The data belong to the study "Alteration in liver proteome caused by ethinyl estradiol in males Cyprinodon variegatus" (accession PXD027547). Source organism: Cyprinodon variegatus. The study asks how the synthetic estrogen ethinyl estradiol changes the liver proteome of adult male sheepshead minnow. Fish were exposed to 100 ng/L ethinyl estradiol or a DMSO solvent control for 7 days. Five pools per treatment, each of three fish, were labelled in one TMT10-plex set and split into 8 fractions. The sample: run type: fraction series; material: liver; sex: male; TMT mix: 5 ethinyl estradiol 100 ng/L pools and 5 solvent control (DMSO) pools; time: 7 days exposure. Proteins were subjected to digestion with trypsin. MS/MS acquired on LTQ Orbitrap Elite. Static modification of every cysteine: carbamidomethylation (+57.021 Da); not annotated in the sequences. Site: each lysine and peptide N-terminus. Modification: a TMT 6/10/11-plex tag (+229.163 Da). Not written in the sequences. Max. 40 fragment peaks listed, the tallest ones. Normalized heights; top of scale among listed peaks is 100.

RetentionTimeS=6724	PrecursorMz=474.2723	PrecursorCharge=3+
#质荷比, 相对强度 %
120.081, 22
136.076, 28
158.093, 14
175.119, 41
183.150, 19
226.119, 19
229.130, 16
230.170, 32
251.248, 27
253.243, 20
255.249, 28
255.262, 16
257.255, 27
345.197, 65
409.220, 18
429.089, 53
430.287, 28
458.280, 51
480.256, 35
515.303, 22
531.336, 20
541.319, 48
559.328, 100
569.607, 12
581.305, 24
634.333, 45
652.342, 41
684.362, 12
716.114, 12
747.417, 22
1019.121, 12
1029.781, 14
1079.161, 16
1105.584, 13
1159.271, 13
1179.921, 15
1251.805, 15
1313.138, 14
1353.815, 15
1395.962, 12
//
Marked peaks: 175.12 -> y1; 409.22 -> y3; 480.26 -> y4; 581.31 -> y5; 652.34 -> y6; 345.20 -> b1; 458.28 -> b2; 559.33 -> b3; 158.09 -> y1-NH3; 229.13 -> y2-NH3; 634.33 -> y6-H2O; 747.42 -> y7-H2O; 541.32 -> b3-H2O; 430.29 -> a2; 531.34 -> a3; 136.08 -> imm Y; 230.17 -> whole tag
Candidate: DLTPLATAYAR (prob. 0.99)
Mods: only the fixed ones
Chemical formula: C61[13C]4H106N15[15N]O19
Monoisotopic mass: 1419.7925 Da
Share of listed intensity explained: 59%
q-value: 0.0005
Measured neutral mass: 1419.795 Da
Order not shown by the fragments: P4-L5, Y9-A10